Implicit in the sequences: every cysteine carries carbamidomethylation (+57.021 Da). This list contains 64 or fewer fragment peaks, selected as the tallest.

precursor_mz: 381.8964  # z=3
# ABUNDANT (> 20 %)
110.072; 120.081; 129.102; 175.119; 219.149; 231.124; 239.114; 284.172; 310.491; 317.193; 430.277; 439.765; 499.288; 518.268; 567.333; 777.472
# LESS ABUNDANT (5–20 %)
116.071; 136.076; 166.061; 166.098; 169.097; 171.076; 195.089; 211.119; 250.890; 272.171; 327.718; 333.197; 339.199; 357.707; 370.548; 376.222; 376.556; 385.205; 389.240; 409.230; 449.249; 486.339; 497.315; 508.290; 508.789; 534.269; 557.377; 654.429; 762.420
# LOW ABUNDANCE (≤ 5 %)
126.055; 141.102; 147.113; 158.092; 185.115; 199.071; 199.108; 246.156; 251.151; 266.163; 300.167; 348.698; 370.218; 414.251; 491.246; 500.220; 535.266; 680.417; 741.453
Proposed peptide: KHTPLHLAAR, secure
Modified residues: none; Molecular formula: C51H86N18O12; Precursor error: +0.1 ppm; Observed mass: 1142.667 Da
Interpreted peaks: 110.072 -> H immonium | 158.092 -> y1-NH3 | 175.119 -> y1 | 199.108 -> internal TP | 211.119 -> internal HT-CO | 239.114 -> internal HT | 246.156 -> y2 | 251.151 -> internal LH | 266.163 -> b2 | 284.172 -> y5++ | 300.167 -> y3-NH3 | 317.193 -> y3 | 339.199 -> y9+++ | 348.698 -> b6-H2O++ | 357.707 -> b6++ | 376.222 -> precursor-NH3+++ | 376.556 -> precursor-NH3+++ M+1 | 389.240 -> y7++ | 414.251 -> b7++ | 430.277 -> y4 | 439.765 -> y8++ | 449.249 -> internal HTPL | 499.288 -> y9-H2O++ | 508.290 -> y9++ | 508.789 -> y9++ M+1 | 567.333 -> y5 | 680.417 -> y6 | 777.472 -> y7

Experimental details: organism=Homo sapiens. Conditions of this sample: strain: HEK293T; medium: DMEM with 10% fetal calf serum and 2 mM glutamine; method: Q Exactive, HCD, label-free. Enzymatic digestion was performed using trypsin. The peptide ions were fragmented by HCD.